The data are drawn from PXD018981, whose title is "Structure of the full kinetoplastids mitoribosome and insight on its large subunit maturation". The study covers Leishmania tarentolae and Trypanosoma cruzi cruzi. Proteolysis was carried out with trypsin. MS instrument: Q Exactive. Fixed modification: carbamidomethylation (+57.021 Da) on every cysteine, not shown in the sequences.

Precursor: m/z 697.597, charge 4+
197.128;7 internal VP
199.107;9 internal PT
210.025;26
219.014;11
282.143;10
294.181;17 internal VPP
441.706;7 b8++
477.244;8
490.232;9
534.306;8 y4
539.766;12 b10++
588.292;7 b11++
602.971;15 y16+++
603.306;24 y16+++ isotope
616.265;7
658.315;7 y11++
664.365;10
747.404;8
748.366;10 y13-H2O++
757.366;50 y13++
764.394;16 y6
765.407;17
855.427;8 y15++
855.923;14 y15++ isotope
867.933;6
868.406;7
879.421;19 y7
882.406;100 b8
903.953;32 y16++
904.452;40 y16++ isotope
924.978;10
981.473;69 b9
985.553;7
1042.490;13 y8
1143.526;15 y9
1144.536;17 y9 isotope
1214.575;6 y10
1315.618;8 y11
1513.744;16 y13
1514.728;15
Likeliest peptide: LH[Oxidation]TAGRDDVPPVPTTATYDTEQMKK
Assignment confidence: moderate
Neutral mass: 2786.359 Da